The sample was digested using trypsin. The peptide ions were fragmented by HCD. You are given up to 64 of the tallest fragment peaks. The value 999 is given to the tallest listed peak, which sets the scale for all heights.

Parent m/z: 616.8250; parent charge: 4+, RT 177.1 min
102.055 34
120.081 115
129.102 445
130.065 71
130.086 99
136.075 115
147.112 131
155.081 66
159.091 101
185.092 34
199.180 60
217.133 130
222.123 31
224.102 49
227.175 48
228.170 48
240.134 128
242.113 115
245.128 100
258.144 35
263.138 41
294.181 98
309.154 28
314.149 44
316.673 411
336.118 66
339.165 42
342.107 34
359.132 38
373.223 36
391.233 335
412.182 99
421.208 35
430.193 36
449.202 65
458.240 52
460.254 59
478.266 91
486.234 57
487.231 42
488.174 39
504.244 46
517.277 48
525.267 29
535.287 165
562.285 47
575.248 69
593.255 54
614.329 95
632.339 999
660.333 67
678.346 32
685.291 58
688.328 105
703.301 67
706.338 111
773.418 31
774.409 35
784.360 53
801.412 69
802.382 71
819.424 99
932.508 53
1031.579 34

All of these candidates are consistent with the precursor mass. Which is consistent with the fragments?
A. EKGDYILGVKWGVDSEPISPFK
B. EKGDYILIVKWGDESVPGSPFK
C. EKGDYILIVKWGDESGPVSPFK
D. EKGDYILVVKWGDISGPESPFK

EKGDYILIVKWGDESVPGSPFK, candidate B.

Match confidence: 99%
Identified fragments: 147.112 y1 | 294.181 y2 | 391.233 y3 | 478.266 y4 | 535.287 y5 | 632.339 y6 | 316.673 y6++ | 258.144 b2 | 430.193 b4 | 593.255 b5 | 706.338 b6 | 819.424 b7 | 932.508 b8 | 1031.579 b9 | 129.102 y1-H2O | 130.086 y1-NH3 | 373.223 y3-H2O | 460.254 y4-H2O | 517.277 y5-H2O | 614.329 y6-H2O | 240.134 b2-H2O | 412.182 b4-H2O | 575.248 b5-H2O | 688.328 b6-H2O | 801.412 b7-H2O | 458.240 b8-NH3++ | 102.055 a1 | 678.346 a6 | 155.081 int. PG | 185.092 int. SP | 199.180 int. IL-CO | 217.133 int. PF-CO | 224.102 int. PGS-H2O | 227.175 int. IL | 228.170 int. VK | 242.113 int. PGS | 245.128 int. PF | 336.118 int. GDY | 339.165 int. PGSP | 359.132 int. WGD | 449.202 int. GDYI | 486.234 int. PGSPF | 487.231 int. KWGD | 488.174 int. WGDE | 120.081 imm. F | 136.075 imm. Y | 159.091 imm. W